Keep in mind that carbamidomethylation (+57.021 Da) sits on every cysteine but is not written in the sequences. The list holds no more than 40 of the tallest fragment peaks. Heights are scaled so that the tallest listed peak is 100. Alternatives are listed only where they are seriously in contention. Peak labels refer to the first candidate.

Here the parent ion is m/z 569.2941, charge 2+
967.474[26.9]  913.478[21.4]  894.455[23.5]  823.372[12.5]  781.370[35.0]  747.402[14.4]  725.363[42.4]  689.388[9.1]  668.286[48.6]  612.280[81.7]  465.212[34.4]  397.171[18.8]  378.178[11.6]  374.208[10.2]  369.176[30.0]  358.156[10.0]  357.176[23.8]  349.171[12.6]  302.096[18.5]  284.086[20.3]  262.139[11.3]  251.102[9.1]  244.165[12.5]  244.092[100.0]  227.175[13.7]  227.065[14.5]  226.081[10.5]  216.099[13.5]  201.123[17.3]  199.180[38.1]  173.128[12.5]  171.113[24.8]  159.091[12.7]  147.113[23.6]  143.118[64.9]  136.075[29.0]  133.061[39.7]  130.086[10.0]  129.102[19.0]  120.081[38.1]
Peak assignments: y1+ +K = 147.113 | y2+ +D = 262.139 | y6+ = 689.388 | y8+ +DY = 967.474 | b2+ +AV = 171.113 | y1-H2O+ = 129.102 | y1-NH3+ = 130.086 | a2+ = 143.118 | Imm-Y = 136.075
Proposed peptide: AVDYLNSLDK (prob. 0.90)
Formula: C50H80N12O18 | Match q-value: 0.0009 | Residues the ladder does not order: A1-V2, D3-Y4, L5-L8
Likely also present: EGDLLFSCAK [z=2] - b3+ = 302.096 | y3+ = 378.178 | y4+ = 465.212 | y5+ = 612.280 | y6+ = 725.363

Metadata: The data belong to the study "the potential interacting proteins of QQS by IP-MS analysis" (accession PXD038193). Sample organism: Arabidopsis thaliana. Digestion enzyme: trypsin. Setup: LTQ, HCD.